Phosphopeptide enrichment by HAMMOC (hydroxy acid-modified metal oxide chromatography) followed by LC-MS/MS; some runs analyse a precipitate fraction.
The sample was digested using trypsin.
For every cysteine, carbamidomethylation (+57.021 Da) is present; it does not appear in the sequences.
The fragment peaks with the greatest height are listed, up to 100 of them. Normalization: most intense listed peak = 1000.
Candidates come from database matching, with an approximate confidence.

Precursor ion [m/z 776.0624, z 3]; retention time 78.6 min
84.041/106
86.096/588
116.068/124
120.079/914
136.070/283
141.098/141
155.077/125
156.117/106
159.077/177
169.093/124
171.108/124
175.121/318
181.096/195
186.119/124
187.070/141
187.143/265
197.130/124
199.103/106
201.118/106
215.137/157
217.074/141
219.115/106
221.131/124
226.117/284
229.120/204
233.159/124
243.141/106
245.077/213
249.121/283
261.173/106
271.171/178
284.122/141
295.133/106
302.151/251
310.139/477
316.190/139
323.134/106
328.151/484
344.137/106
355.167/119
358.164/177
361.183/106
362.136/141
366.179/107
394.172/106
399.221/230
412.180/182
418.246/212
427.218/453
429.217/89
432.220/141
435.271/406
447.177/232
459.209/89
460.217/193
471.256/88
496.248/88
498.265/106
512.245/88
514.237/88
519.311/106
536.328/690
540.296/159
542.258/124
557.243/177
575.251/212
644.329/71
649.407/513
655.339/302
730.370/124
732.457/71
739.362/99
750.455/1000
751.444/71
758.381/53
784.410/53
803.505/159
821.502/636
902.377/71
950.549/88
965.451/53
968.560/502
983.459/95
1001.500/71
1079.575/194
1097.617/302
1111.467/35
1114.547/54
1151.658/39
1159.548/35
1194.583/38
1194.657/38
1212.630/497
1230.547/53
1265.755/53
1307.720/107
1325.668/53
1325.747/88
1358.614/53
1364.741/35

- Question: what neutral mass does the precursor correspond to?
  Subtract 1.00728 from the m/z and multiply the result by 3: 2325.165 Da.

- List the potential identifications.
  DAGPAYPTEVIDEFATITFIR
Certainty: firm

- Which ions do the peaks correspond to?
  m/z 175.121: y1
m/z 435.271: y3
m/z 536.328: y4
m/z 649.407: y5
m/z 750.455: y6
m/z 821.502: y7
m/z 968.560: y8
m/z 1097.617: y9
m/z 1212.630: y10
m/z 1325.747: y11
m/z 187.070: b2
m/z 412.180: b5
m/z 575.251: b6
m/z 902.377: b9
m/z 1114.547: b11
m/z 1358.614: b13
m/z 271.171: y2-NH3
m/z 418.246: y3-NH3
m/z 519.311: y4-NH3
m/z 732.457: y6-H2O
m/z 803.505: y7-H2O
m/z 950.549: y8-H2O
m/z 1079.575: y9-H2O
m/z 540.296: y9-H2O++
m/z 1194.657: y10-H2O
m/z 1307.720: y11-H2O
m/z 323.134: b4-H2O
m/z 394.172: b5-H2O
m/z 557.243: b6-H2O
m/z 983.459: b10-H2O
m/z 159.077: a2
m/z 187.143: int TI-CO
m/z 197.130: int TI-H2O
m/z 215.137: int TI
m/z 219.115: int FA
m/z 221.131: int TF-CO
m/z 226.117: int AGP
m/z 229.120: int EV
m/z 245.077: int DE
m/z 249.121: int TF
m/z 310.139: int PTE-H2O
m/z 316.190: int TIT
m/z 328.151: int PTE
m/z 358.164: int IDE
m/z 427.218: int PTEV
m/z 429.217: int PAYP
m/z 655.339: int PTEVID
m/z 86.096: immonium L/I
m/z 120.079: immonium F

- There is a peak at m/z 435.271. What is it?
  The annotation at m/z 435.271 is y3, which stands for the last 3 residues (FIR), charge 1+.